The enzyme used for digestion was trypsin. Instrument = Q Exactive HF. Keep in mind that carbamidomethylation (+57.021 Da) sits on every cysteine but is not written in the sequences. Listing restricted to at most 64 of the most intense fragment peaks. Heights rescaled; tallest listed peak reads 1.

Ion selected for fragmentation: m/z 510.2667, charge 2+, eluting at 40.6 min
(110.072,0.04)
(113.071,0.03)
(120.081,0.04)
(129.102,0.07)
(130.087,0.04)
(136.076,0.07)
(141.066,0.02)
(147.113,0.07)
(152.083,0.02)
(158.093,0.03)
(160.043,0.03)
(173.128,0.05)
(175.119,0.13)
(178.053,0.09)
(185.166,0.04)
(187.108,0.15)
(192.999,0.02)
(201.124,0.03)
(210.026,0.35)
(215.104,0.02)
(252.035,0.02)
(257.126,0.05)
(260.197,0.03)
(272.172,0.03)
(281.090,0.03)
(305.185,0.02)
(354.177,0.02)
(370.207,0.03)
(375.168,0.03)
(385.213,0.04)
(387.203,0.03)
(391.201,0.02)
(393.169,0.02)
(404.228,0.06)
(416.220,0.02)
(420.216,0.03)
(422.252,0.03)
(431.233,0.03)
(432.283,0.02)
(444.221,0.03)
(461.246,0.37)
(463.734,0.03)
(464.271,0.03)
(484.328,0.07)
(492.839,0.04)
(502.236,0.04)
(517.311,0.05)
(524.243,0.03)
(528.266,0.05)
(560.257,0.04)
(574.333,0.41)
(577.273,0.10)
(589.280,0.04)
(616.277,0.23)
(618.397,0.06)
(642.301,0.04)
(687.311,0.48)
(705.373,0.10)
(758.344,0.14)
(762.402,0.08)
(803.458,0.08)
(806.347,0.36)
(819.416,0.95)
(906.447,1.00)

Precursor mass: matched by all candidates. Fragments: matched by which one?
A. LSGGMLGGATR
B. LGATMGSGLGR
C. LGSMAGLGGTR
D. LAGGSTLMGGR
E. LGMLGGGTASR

A: LSGGMLGGATR. b and y ions matched to peaks: 9 for A, 2 for B, 3 for C, 2 for D and 2 for E.

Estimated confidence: very strong
Annotated peaks: 158.093 = y1-NH3, 173.128 = a2, 175.119 = y1, 201.124 = b2, 387.203 = y4-NH3, 404.228 = y4, 444.221 = y5-NH3, 461.246 = y5, 574.333 = y6, 705.373 = y7, 762.402 = y8, 819.416 = y9, 906.447 = y10